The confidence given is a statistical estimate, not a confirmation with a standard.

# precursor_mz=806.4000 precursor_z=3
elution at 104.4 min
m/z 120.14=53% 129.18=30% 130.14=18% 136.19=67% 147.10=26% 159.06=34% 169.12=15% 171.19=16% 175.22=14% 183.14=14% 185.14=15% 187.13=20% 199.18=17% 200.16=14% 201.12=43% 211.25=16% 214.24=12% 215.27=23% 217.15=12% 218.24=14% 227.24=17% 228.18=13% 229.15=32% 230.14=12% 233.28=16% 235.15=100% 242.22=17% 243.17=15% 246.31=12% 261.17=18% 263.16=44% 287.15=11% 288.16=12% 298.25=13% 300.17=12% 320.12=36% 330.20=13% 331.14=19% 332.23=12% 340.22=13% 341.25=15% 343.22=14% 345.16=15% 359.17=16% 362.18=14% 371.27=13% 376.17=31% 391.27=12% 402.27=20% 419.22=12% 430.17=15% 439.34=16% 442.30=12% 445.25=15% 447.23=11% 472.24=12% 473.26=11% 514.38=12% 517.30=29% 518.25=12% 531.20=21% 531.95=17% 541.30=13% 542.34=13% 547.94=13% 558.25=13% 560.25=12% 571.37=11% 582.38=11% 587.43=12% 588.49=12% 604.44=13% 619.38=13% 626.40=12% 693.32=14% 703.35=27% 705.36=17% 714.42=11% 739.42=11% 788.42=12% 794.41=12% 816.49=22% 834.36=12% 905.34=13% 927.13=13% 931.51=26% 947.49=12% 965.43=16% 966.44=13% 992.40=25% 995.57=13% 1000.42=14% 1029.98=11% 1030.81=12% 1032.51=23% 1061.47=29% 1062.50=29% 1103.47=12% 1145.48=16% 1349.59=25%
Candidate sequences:
1) DIFAPLIDENAWSEEEQAIVK (secure)
Modified residues: none
Error: -0.7 ppm
Cleavages seen: 9 of 20
Assignments: F immonium = 120.14 | y1-H2O = 129.18 | y1 = 147.10 | W immonium = 159.06 | a2 = 201.12 | b2 = 229.15 | y2 = 246.31 | y3-H2O = 341.25 | y3 = 359.17 | b3 = 376.17 | a4 = 419.22 | y4 or b4-NH3 = 430.17 | b4 = 447.23 | y5-NH3 = 541.30 | y5 = 558.25 | b12 2+ or y12-H2O 2+ = 693.32 | y7 = 816.49 | b18 2+ = 1029.98 | y9 = 1032.51

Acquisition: The sample comes from Salmonella phage SPN3US. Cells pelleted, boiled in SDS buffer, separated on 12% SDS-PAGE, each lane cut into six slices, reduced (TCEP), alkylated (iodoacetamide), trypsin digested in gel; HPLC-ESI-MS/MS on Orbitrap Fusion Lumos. Conditions of this sample: material: cells; medium: M9CA medium with glucose. The peptides result from digestion with trypsin. For these measurements the instrument was Orbitrap Fusion Lumos. Fragments were measured at unit resolution, so match them within 0.5 m/z.